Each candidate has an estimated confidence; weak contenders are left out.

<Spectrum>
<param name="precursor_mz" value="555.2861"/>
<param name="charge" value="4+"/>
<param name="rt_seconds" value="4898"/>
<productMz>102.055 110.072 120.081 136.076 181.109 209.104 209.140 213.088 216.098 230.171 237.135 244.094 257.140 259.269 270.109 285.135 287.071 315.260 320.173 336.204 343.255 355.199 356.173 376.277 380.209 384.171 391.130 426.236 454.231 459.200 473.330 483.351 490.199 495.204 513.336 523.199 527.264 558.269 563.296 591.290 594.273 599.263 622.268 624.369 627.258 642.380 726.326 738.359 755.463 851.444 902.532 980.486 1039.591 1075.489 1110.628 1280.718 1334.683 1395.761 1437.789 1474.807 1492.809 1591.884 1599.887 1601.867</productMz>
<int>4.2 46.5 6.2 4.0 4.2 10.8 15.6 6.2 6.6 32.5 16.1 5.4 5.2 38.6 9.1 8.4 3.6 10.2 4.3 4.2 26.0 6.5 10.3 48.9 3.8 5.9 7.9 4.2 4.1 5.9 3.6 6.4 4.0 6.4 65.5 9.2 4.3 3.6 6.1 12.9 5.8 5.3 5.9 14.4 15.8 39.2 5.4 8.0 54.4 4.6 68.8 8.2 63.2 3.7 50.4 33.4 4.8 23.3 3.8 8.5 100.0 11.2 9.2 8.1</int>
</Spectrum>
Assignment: NEM(ox)VHVPDGIAHFLEHK(tmt)
Match probability: 99%
Competing matches: none found
PTMs: oxidation on M3 and a TMT 6/10/11-plex tag on K17
Molecular formula: C96[13C]4H153N26[15N]O28S
Calculated mass: 2217.1204 Da
Error: -2.3 ppm
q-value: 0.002
Source protein: Uncharacterized zinc protease YmfH (ymfH, O31766)
Observed mass: 2217.115 Da
Residues whose order the peaks leave open: N1-E2, D8-I10
Interpreted peaks:
102.055	E immonium
110.072	H immonium
120.081	F immonium
181.109	int(AH-CO)
209.104	int(AH)
209.140	int(VH-CO)
213.088	int(PD)
216.098	a2
230.171	whole tag
237.135	int(VH)
244.094	b2
257.140	int(HF-CO)
270.109	int(PDG)
285.135	int(HF)
336.204	int(VHV)
356.173	int(AHF)
376.277	y1
384.171	int(M(ox)VH)
391.130	b3
454.231	int(PDGIA)
490.199	b4
513.336	y2
527.264	int(HFLE)
591.290	int(PDGIAH)
599.263	a5
624.369	y3-H2O
627.258	b5
642.380	y3
726.326	b6
755.463	y4
902.532	y5
1039.591	y6
1110.628	y7
1395.761	y10
1474.807	y11-H2O
1492.809	y11
1591.884	y12

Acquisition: Sampled organism(s): Bacillus subtilis PY79. Conditions of this sample: strain: PY79; material: mature spores; extract: high pH reversed-phase peptide fraction; fraction: 3. Enzymatic digestion was performed using trypsin. Spectra from Orbitrap Fusion.